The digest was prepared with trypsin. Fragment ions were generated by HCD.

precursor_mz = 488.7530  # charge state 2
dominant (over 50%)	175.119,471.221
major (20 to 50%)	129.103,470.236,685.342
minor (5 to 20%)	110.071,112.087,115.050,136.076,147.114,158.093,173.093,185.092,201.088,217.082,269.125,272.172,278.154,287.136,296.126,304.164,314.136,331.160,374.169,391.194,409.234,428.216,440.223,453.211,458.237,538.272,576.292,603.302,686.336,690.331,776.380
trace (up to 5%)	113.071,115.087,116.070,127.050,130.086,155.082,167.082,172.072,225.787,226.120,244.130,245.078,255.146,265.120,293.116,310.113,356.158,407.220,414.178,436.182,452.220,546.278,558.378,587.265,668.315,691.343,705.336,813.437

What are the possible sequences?
YKFEHPR - almost certain

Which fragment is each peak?
110.071 imm(H) | 112.087 imm(R-NH3) | 136.076 imm(Y) | 158.093 y1-NH3 | 175.119 y1 | 255.146 y2-NH3 | 272.172 y2 | 407.220 y6^2 | 409.234 y3 | 414.178 internal FEH | 538.272 y4 | 668.315 y5-NH3 | 685.342 y5 | 705.336 b5 | 813.437 y6

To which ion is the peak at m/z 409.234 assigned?
Ion: y3. m/z: 409.234. Corresponds to the last 3 residues (HPR), charge 1+.

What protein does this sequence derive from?
Ribonuclease III domain-containing protein RNC1, chloroplastic (CFC21_036642, A0A9R1F8L1), residues 431 to 437; it is shared, with other genes numbering 2.

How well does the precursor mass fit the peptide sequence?
The theoretical m/z is 488.7536, which gives an error of -1.2 ppm.

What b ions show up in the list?
b5.